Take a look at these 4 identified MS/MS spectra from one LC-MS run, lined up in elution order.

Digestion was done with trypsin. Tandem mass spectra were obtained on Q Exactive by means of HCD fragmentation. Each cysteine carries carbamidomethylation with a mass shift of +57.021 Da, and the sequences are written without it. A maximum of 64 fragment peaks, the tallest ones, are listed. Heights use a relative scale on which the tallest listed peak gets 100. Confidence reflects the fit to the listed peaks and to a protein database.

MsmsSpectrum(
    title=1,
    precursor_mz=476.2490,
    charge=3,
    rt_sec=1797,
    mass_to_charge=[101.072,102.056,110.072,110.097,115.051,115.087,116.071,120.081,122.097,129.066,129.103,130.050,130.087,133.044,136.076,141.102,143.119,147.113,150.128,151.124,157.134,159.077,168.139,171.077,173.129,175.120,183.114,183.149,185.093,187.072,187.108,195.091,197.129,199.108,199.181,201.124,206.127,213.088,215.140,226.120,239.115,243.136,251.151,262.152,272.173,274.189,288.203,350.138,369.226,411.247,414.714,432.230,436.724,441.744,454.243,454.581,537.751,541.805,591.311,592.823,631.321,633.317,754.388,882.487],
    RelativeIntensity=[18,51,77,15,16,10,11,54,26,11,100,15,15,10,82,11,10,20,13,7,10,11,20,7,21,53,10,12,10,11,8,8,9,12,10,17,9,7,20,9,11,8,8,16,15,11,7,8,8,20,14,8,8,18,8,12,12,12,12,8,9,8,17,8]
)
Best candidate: GGETSLKDEVHVR, firm
Mass error: +2.8 ppm | Cleavages seen: 7 of 12 | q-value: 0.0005 | Residues whose order the peaks leave open: E3-T4, S5-L6, D8-V10
Ions assigned: 102.056 -> imm. E; 110.072 -> imm. H; 115.051 -> b2; 175.120 -> y1; 206.127 -> y3^2; 274.189 -> y2; 411.247 -> y3; 441.744 -> y7^2; 541.805 -> y9^2; 754.388 -> y6; 882.487 -> y7

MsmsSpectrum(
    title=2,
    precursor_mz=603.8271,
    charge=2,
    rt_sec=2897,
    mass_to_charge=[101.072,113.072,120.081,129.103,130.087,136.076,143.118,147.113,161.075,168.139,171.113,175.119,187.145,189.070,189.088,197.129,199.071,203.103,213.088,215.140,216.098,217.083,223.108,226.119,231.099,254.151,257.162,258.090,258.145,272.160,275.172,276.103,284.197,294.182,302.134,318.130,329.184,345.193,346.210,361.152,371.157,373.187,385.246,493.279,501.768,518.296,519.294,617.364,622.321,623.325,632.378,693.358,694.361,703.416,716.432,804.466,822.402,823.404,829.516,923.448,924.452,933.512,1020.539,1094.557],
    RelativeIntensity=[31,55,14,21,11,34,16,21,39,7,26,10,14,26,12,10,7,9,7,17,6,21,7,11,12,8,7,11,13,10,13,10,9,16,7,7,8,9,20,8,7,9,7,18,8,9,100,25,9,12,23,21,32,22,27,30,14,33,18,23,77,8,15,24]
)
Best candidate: VSDVLAEAFQK, good
Mass error: +8.6 ppm | Cleavages seen: 7 of 10 | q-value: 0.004 | Residues whose order the peaks leave open: V1-S2, V4-L5, A8-F9
Ions assigned: 101.072 -> imm. Q; 120.081 -> imm. F; 129.103 -> y1-H2O; 130.087 -> y1-NH3; 147.113 -> y1; 257.162 -> y2-H2O; 258.145 -> y2-NH3; 275.172 -> y2; 302.134 -> b3; 493.279 -> y4; 501.768 -> y9-H2O^2; 622.321 -> y5; 693.358 -> y6; 1020.539 -> y9

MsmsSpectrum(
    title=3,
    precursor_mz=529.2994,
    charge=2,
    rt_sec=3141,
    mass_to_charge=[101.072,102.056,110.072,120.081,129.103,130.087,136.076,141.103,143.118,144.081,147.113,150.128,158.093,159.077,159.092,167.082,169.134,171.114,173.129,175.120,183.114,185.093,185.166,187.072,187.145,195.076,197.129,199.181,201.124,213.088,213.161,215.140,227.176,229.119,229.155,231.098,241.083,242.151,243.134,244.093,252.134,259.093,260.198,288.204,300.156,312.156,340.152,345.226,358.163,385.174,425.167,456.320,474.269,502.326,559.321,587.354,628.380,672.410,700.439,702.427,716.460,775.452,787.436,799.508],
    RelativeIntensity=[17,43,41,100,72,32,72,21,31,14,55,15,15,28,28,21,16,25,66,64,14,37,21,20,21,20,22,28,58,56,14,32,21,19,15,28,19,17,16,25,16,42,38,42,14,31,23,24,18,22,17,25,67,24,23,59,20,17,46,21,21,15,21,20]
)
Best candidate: EEVLLGEIR, firm
Mass error: +2.6 ppm | Cleavages seen: 6 of 8 | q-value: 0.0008 | Residues whose order the peaks leave open: G6-E7
Ions assigned: 102.056 -> a1; 158.093 -> y1-NH3; 175.120 -> y1; 231.098 -> a2; 241.083 -> b2-H2O; 259.093 -> b2; 288.204 -> y2; 300.156 -> int LGE; 340.152 -> b3-H2O; 358.163 -> b3; 474.269 -> y4; 587.354 -> y5; 700.439 -> y6; 799.508 -> y7

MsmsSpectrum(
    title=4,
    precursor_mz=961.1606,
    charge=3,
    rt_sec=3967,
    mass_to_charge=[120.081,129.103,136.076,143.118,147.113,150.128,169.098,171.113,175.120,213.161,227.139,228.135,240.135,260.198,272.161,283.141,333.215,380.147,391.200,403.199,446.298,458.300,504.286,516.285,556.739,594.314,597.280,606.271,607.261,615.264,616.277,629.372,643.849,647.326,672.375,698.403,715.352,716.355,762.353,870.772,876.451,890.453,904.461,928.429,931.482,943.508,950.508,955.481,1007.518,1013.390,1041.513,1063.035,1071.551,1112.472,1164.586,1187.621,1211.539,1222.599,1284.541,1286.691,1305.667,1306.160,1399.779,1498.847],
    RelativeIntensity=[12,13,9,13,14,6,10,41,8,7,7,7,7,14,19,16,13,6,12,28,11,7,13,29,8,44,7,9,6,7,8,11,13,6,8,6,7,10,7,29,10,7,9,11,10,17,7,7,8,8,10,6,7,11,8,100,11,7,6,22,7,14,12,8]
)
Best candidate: VATPANWQDGDEVVIVPSLKDEEEIK, firm
Mass error: +7.2 ppm | Cleavages seen: 15 of 25 | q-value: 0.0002 | Residues whose order the peaks leave open: V1-A2, P4-N6, D9-E12, P17-L19
Ions assigned: 129.103 -> y1-H2O; 143.118 -> a2; 147.113 -> y1; 169.098 -> int PA; 171.113 -> b2; 213.161 -> int VI; 260.198 -> y2; 272.161 -> b3; 283.141 -> int PAN; 594.314 -> y10^2; 597.280 -> int PANWQ; 643.849 -> y11^2; 647.326 -> y5; 762.353 -> y6; 870.772 -> y23^3; 890.453 -> y7; 904.461 -> y24^3; 955.481 -> prec-NH3^3; 1007.518 -> y18^2; 1063.035 -> y19-NH3^2; 1071.551 -> y19^2; 1164.586 -> y20^2; 1187.621 -> y10; 1284.541 -> b12; 1286.691 -> y11; 1305.667 -> y23^2; 1306.160 -> y23^2+i; 1399.779 -> y12; 1498.847 -> y13